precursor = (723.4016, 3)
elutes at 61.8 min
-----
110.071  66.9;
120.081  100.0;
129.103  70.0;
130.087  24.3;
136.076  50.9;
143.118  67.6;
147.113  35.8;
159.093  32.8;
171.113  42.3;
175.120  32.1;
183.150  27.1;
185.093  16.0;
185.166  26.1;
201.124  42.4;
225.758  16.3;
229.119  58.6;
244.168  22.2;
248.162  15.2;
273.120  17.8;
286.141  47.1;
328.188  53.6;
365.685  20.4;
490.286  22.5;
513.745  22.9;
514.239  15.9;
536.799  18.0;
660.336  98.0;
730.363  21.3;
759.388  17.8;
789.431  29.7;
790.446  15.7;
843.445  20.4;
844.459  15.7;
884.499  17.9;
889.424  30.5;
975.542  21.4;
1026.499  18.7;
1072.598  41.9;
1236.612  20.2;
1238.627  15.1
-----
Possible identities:
- LDVIVSNAAVNPSVDAILETK: 90%
Modified residues: none; Elemental formula: C95H162N24O33; Mass error: +4.3 ppm; Cleavages seen: 8 of 20; Measured neutral mass: 2167.183 Da
Labelled peaks: {"129.103": "y1-H2O", "130.087": "y1-NH3", "147.113": "y1", "201.124": "a2", "229.119": "b2", "248.162": "y2", "273.120": "int. SNA", "286.141": "int. VDA", "328.188": "b3", "490.286": "y4", "536.799": "y10^2+", "789.431": "y7", "975.542": "y9", "1072.598": "y10"}

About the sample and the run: Peptides were generated by digestion with trypsin. Fragmentation | HCD.